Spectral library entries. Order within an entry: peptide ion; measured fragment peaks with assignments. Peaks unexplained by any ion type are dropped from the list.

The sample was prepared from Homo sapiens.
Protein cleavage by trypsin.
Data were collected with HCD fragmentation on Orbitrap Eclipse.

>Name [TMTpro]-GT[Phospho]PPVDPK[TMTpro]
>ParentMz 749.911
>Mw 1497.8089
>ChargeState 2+
| mass/charge | height | assignment |
| ----- | ----- | ----- |
| 548.372 | 999 | y2 |
| 445.272 | 819 | b2-H3PO4 |
| 956.571 | 284 | y6 |
| 853.472 | 224 | b6-H3PO4 |
| 409.207 | 145 | int(PPVD) |
| 700.922 | 132 | p-H3PO4++ |
| 451.319 | 73 | y1 |
| 663.399 | 71 | y3 |
| 305.214 | 69 | tag ion |
| 362.235 | 68 | b1 |
| 859.519 | 61 | y5 |
| 542.325 | 48 | b3-H3PO4 |
| 478.789 | 44 | y6++ |
| 738.446 | 29 | b5-H3PO4 |
| 543.249 | 26 | b2 |
| 951.450 | 25 | b6 |
| 312.154 | 25 | int(PVD) |
| 938.561 | 20 | y6-H2O |
| 530.361 | 15 | y2-H2O |
| 762.467 | 14 | y4 |
| 645.388 | 12 | y3-H2O |
| 294.180 | 11 | int(PPV) |
END
Chance of being right: 99%

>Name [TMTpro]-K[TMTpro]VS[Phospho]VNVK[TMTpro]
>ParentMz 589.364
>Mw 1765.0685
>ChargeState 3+
| mass/charge | height | assignment |
| ----- | ----- | ----- |
| 556.704 | 999 | p-H3PO4+++ |
| 451.319 | 381 | y1 |
| 763.491 | 224 | y4 |
| 453.306 | 220 | b3-H3PO4++ |
| 559.862 | 207 | b5-H3PO4++ |
| 305.214 | 207 | tag ion |
| 369.261 | 187 | b1++ |
| 664.431 | 179 | y3 |
| 931.587 | 168 | y6-H3PO4 |
| 550.388 | 145 | y2 |
| 832.520 | 116 | y5-H3PO4 |
| 609.396 | 107 | b6-H3PO4++ |
| 418.795 | 99 | b2++ |
| 502.841 | 66 | b4-H3PO4++ |
| 737.515 | 54 | b1 |
| 1118.715 | 48 | b5-H3PO4 |
END
Chance of being right: 99%

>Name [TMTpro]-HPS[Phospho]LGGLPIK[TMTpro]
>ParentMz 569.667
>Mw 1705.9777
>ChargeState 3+
| mass/charge | height | assignment |
| ----- | ----- | ----- |
| 442.273 | 999 | b1 |
| 661.456 | 833 | y3 |
| 418.240 | 800 | b6-H3PO4++ |
| 451.319 | 790 | y1 |
| 304.677 | 547 | b3-H3PO4++ |
| 564.403 | 306 | y2 |
| 414.278 | 296 | a1 |
| 389.730 | 278 | b5-H3PO4++ |
| 183.149 | 210 | int(LP-CO) |
| 467.229 | 177 | b6++ |
| 331.232 | 171 | y3++ |
| 361.219 | 163 | b4-H3PO4++ |
| 305.214 | 115 | tag ion |
| 438.718 | 104 | b5++ |
| 835.473 | 98 | b6-H3PO4 |
| 474.782 | 91 | b7-H3PO4++ |
| 353.665 | 82 | b3++ |
| 948.556 | 62 | b7-H3PO4 |
| 221.640 | 53 | b1++ |
| 608.347 | 42 | b3-H3PO4 |
| 211.144 | 33 | int(LP) |
| 888.581 | 30 | y6 |
| 270.166 | 26 | b2++ |
| 774.540 | 25 | y4 |
END
Chance of being right: 99%

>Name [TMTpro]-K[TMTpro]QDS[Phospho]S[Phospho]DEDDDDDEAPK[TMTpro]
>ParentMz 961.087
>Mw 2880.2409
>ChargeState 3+
| mass/charge | height | assignment |
| ----- | ----- | ----- |
| 548.372 | 999 | y2 |
| 490.804 | 215 | b3++ |
| 451.319 | 190 | y1 |
| 619.409 | 171 | y3 |
| 305.214 | 137 | tag ion |
| 748.451 | 95 | y4 |
| 525.315 | 84 | b4-H3PO4++ |
| 369.261 | 82 | b1++ |
| 730.441 | 81 | y4-H2O |
| 863.478 | 81 | y5 |
| 737.516 | 71 | b1 |
| 978.504 | 60 | y6 |
| 980.601 | 59 | b3 |
| 1208.556 | 44 | y8 |
| 1093.530 | 42 | y7 |
| 274.689 | 37 | y2++ |
| 433.290 | 36 | b2++ |
| 666.328 | 34 | b6-H3PO4++ |
| 865.573 | 32 | b2 |
END
Chance of being right: 99%